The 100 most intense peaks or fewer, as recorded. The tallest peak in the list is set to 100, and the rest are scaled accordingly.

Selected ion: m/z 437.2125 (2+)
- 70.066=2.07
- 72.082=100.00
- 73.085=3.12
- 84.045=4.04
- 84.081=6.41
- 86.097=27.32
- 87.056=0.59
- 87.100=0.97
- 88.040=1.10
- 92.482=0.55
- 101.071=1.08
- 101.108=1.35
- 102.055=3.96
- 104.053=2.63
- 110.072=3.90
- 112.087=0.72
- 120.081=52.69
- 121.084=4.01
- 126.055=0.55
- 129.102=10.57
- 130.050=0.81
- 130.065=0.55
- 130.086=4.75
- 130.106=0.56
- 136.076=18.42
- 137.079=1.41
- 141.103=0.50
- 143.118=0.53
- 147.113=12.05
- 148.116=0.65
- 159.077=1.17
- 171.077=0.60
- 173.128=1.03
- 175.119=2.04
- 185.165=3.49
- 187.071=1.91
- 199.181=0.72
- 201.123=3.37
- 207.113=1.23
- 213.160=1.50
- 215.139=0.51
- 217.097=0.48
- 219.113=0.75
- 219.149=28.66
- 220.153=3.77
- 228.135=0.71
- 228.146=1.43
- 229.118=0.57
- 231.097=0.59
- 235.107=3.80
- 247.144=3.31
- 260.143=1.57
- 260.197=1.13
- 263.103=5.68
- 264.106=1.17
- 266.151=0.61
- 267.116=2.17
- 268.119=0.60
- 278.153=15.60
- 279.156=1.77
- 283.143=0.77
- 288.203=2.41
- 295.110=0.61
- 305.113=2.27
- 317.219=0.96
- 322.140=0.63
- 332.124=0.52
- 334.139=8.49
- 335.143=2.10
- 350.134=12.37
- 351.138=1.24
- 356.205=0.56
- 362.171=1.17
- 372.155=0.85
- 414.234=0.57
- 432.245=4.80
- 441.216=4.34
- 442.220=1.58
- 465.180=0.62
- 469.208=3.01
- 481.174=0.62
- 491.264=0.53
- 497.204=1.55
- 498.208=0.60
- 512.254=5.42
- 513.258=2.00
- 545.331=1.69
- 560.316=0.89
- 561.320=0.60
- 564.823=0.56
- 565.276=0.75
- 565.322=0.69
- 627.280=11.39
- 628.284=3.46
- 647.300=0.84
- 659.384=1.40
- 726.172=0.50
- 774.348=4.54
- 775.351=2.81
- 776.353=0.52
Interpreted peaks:
147.113 → y1 +K
278.153 → y2 +M
441.216 → y3 +Y
512.254 → y4 +A
627.280 → y5 +D
774.348 → y6 +F
247.144 → b2 +VF
362.171 → b3 +D
129.102 → y1-H2O
130.086 → y1-NH3
260.143 → y2-H2O
219.149 → a2
159.077 → internal DA-CO
187.071 → internal DA
207.113 → internal AY-CO
235.107 → internal AY
263.103 → internal FD
267.116 → internal YM-CO
295.110 → internal YM
334.139 → internal FDA
350.134 → internal DAY
481.174 → internal DAYM
497.204 → internal FDAY
72.082 → Imm-V
84.081 → Imm-K-NH3
88.040 → Imm-D
101.108 → Imm-K
104.053 → Imm-M
120.081 → Imm-F
136.076 → Imm-Y
73.085 → Imm-V iso1
121.084 → Imm-F iso1
137.079 → Imm-Y iso1
148.116 → y1 iso1
220.153 → a2 iso1
264.106 → internal FD iso1
268.119 → internal YM-CO iso1
279.156 → y2 iso1
335.143 → internal FDA iso1
351.138 → internal DAY iso1
442.220 → y3 iso1
498.208 → internal FDAY iso1
513.258 → y4 iso1
628.284 → y5 iso1
775.351 → y6 iso1
776.353 → y6 iso2
First choice: VFDAYMK
Estimated confidence: 99%
Could also be: none
Theoretical neutral mass: 872.4102 Da
Explained intensity: 79%
Bond coverage: 6 of 6
Protein match: Annexin (anxa5b, A0A8C4I3K7)
Protein's organism: Dicentrarchus labrax
Neutral mass: 872.410 Da
Order not fixed by the main ion series: none

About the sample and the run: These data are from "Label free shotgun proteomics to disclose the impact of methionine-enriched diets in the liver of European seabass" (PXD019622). Taxonomy: Dicentrarchus labrax. Sample conditions: material: liver; time: 85 days of feeding. The peptides result from digestion with trypsin. MS/MS acquired on Q Exactive.